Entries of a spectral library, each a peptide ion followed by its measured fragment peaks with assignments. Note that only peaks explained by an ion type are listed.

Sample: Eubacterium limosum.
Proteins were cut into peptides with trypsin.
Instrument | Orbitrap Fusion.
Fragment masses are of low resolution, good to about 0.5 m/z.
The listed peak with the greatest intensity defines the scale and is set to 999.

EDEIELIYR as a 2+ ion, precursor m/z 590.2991
564.08 = 999 y4;
338.14 = 510 y2;
581.47 = 360 prec-H2O 2+;
693.35 = 328 y5;
711.35 = 178 b6-H2O;
824.34 = 175 b7-H2O;
451.17 = 171 y3;
565.05 = 147 y4 iso1;
469.13 = 132 b4-H2O;
694.38 = 132 y5 iso1;
712.29 = 84 b6-H2O iso1;
825.25 = 83 b7-H2O iso1;
806.32 = 62 y6;
598.23 = 59 b5-H2O;
842.31 = 45 b7;
355.94 = 42 b3-H2O;
487.18 = 39 b4
Posterior probability: 99%

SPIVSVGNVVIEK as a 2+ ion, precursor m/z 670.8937
944.63 = 999 y9;
758.47 = 704 y7;
945.63 = 447 y9 iso1;
1043.70 = 387 y10;
565.44 = 300 b6-H2O;
397.27 = 284 b4;
759.45 = 280 y7 iso1;
857.61 = 267 y8;
298.24 = 179 b3;
389.24 = 165 y3;
661.79 = 161 prec-H2O 2+;
1044.65 = 147 y10 iso1;
466.28 = 130 b5-H2O;
952.56 = 129 b10;
488.34 = 128 y4;
583.40 = 108 b6;
701.50 = 106 y6;
858.60 = 103 y8 iso1;
484.39 = 97 b5;
369.31 = 93 a4;
853.53 = 84 b9;
1156.77 = 83 y11;
1065.74 = 83 b11;
566.34 = 61 b6-H2O iso1;
627.49 = 56 y12 2+;
1194.79 = 54 b12;
379.38 = 54 b4-H2O;
276.09 = 53 y2;
953.48 = 52 b10 iso1;
640.41 = 49 b7;
398.23 = 43 b4 iso1;
935.65 = 41 b10-NH3;
280.19 = 41 b3-H2O;
570.10 = 39 y11-H2O 2+
Posterior probability: 99%

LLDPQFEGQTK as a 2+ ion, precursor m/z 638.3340
934.42 = 999 y8;
1049.43 = 749 y9;
525.39 = 652 y9 2+;
935.53 = 501 y8 iso1;
467.74 = 500 y8 2+;
342.22 = 384 b3;
629.10 = 312 prec-H2O 2+;
1050.42 = 256 y9 iso1;
227.18 = 142 b2;
709.31 = 120 y6;
843.39 = 114 b7;
433.30 = 93 y4;
562.27 = 90 y5;
199.14 = 88 a2;
1032.53 = 77 y9-NH3
Posterior probability: 99%

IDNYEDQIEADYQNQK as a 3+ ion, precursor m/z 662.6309
560.94 = 999 b9 2+;
866.37 = 661 y7;
795.37 = 599 y6;
596.36 = 540 b10 2+;
389.24 = 485 y3;
517.24 = 470 y4;
878.28 = 463 b7;
680.30 = 440 y5;
735.57 = 337 b12 2+;
496.27 = 314 b8 2+;
995.46 = 307 y8;
991.39 = 305 b8;
920.49 = 304 b15 2+;
867.38 = 293 y7 iso1;
498.24 = 276 y8 2+;
1120.36 = 260 b9;
1306.45 = 246 b11;
992.36 = 237 b8 iso1;
796.28 = 224 y6 iso1
Posterior probability: 99%